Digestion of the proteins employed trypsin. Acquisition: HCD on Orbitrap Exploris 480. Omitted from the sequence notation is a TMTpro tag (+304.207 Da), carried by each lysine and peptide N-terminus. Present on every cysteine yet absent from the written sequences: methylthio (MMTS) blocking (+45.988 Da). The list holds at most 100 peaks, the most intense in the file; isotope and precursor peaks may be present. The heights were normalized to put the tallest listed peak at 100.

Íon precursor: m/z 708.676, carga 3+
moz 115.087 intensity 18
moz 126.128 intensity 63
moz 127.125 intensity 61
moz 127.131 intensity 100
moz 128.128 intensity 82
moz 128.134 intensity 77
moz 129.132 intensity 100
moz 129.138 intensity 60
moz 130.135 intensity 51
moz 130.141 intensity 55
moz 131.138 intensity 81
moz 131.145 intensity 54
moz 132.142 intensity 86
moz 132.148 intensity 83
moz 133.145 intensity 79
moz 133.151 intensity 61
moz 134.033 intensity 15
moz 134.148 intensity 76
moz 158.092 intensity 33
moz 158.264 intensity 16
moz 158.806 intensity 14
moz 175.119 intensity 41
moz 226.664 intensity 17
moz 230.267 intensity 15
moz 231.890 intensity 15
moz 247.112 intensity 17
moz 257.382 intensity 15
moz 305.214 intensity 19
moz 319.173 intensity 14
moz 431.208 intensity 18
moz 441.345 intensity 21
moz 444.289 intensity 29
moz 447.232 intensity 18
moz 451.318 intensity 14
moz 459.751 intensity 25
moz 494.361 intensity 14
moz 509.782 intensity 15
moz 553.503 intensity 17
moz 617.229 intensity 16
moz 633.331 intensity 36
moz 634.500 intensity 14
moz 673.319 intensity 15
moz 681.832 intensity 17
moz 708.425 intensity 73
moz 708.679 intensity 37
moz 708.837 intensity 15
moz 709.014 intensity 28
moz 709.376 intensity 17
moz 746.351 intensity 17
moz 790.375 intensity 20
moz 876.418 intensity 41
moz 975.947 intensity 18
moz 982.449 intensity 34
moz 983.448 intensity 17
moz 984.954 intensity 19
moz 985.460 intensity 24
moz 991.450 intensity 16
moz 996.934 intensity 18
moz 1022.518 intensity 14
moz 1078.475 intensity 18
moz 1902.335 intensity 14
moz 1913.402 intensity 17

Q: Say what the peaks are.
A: 175.119 y1, 319.173 y3, 447.232 y4, 633.331 y6, 876.418 y8, 991.450 y9, 1078.475 y10, 459.751 b6 2+, 681.832 b10 2+, 746.351 b11 2+, 158.092 y1-NH3, 673.319 b10-NH3 2+, 708.679 precursor 3+, 305.214 intact tag, 126.128 reporter, 127.125 reporter, 127.131 reporter, 128.128 reporter, 128.134 reporter, 129.132 reporter, 129.138 reporter, 130.135 reporter, 130.141 reporter, 131.138 reporter, 131.145 reporter, 132.142 reporter, 132.148 reporter, 133.145 reporter, 133.151 reporter, 134.148 reporter, 709.014 precursor 3+ 13C

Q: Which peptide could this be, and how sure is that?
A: RPSGSEQSDNESVQSGR
How sure: confident

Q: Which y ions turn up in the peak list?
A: y1, y3, y4, y6, y8, y9 and y10.